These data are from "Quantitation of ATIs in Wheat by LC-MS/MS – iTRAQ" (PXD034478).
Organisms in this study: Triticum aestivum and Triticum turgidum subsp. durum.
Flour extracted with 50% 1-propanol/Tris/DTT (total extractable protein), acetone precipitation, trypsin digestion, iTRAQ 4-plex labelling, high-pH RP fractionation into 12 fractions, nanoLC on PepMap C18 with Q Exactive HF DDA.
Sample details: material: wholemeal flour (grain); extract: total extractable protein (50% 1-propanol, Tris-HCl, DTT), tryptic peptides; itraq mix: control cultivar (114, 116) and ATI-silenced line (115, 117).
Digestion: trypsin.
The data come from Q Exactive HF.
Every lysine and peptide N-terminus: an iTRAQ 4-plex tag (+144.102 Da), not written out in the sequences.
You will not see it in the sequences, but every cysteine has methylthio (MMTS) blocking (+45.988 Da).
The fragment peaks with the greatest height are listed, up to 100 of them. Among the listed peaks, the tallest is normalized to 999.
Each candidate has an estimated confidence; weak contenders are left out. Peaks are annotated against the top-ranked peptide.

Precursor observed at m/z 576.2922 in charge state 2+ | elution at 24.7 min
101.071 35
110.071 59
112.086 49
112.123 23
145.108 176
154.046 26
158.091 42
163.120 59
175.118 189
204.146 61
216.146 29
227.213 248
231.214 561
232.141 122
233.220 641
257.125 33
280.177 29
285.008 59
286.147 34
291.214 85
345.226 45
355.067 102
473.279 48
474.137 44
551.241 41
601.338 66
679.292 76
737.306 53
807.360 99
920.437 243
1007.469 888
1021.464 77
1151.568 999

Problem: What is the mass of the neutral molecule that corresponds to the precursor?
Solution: 1150.570 Da, the result of (m/z minus 1.00728) times 2.

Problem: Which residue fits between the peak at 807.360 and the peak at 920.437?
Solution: The spacing comes out at 113.077. That corresponds to leucine or isoleucine (L/I), residue mass 113.084.

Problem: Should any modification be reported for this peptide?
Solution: No modification to report.

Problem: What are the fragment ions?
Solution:
imm. Q: 101.071
imm. R-17: 112.086
tag ion: 145.108
y1-17: 158.091
y1: 175.118
a1: 204.146
b1: 232.141
y2-17: 286.147
b2: 345.226
b3: 473.279
y4: 551.241
b4: 601.338
y5: 679.292
y6: 807.360
y7: 920.437
precursor: 1151.568

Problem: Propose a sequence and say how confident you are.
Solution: SLQQCVQR
How sure: confident, 99%
Could also be: nothing close

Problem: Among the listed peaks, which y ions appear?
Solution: y1, y4, y5, y6 and y7.

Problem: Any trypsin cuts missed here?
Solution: No missed cleavages.

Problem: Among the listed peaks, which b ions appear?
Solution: b1, b2, b3 and b4.

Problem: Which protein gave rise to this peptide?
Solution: Cupin type-1 domain-containing protein (TRITD_4Bv1G004760, A0A9R0W6U3, Triticum turgidum), residues 38 to 45; number of other genes with the same peptide: 6.